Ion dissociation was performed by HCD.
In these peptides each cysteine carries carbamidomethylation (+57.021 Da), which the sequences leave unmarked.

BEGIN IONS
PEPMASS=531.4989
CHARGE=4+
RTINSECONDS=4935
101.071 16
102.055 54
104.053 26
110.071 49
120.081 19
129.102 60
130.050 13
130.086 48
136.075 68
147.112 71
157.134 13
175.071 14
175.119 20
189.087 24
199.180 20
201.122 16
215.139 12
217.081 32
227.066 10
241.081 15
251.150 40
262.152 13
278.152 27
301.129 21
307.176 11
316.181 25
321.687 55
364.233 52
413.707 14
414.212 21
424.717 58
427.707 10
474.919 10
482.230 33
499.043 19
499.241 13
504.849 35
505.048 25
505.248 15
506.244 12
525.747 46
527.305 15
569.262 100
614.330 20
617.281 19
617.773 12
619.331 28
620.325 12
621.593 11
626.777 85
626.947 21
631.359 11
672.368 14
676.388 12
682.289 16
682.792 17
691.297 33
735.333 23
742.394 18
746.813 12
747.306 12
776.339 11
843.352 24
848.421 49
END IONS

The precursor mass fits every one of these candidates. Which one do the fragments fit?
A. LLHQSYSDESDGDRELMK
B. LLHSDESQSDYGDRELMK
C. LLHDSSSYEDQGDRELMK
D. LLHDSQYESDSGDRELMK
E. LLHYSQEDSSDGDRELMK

Answer: E
How many b and y ions match? 10 for A, 8 for B, 6 for C, 8 for D and 13 for E.

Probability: 99%
Fragment ions:
147.112,y(1)
278.152,y(2)
676.388,y(5)
848.421,y(7)
424.717,y(7)++
482.230,y(8)++
525.747,y(9)++
569.262,y(10)++
626.777,y(11)++
691.297,y(12)++
364.233,b(3)
614.330,b(5)
742.394,b(6)
129.102,y(1)-H2O
130.086,y(1)-NH3
617.773,y(11)-H2O++
682.289,y(12)-H2O++
682.792,y(12)-NH3++
746.813,y(13)-NH3++
427.707,b(7)-NH3++
199.180,a(2)
175.071,internal-SS
251.150,internal-LH
301.129,internal-HY
414.212,internal-LHY
101.071,imm. Q
102.055,imm. E
104.053,imm. M
110.071,imm. H
136.075,imm. Y